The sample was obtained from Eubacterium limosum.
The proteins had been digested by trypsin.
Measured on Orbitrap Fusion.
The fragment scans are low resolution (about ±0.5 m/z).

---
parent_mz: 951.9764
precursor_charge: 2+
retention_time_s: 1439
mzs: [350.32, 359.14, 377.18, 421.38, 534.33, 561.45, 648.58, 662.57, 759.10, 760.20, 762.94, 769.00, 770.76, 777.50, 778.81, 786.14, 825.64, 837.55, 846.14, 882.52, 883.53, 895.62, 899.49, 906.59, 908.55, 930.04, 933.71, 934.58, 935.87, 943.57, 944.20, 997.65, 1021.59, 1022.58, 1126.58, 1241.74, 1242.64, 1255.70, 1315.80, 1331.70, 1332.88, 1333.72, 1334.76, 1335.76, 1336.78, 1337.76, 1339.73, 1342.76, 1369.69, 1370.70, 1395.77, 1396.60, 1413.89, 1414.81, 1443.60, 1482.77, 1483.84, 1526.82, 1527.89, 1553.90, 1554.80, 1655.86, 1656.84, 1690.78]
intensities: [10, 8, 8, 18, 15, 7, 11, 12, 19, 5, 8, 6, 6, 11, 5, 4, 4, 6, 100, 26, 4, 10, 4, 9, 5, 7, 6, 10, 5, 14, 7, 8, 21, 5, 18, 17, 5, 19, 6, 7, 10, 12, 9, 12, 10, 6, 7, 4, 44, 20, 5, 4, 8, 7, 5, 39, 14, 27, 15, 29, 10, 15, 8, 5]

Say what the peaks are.
377.18 y3 +ETK, 561.45 y5 +AI, 662.57 y6 +T, 825.64 y7 +Y, 882.52 y8 +G, 997.65 y9 +D, 1126.58 y10 +E, 1255.70 y11 +E, 1369.69 y12 +N, 1482.77 y13 +I, 1553.90 y14 +A, 1690.78 y15 +H, 846.14 y15(2+), 895.62 y16(2+) +V, 350.32 b3 +IVH, 421.38 b4 +A, 534.33 b5 +I, 648.58 b6 +N, 777.50 b7 +E, 906.59 b8 +E, 1021.59 b9 +D, 1241.74 b11 +GY, 1342.76 b12 +T, 1413.89 b13 +A, 1526.82 b14 +I, 1655.86 b15 +E, 1395.77 b13-H2O, 883.53 y8 iso1, 1022.58 b9 iso1, 1242.64 b11 iso1, 1370.70 y12 iso1, 1396.60 b13-H2O iso1, 1414.81 b13 iso1, 1483.84 y13 iso1, 1527.89 b14 iso1, 1554.80 y14 iso1, 1656.84 b15 iso1

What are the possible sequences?
1. IVHAINEEDGYTAIETK	secure, 99%

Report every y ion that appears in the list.
y3, y5, y6, y7, y8, y9, y10, y11, y12, y13, y14, y15 and y16.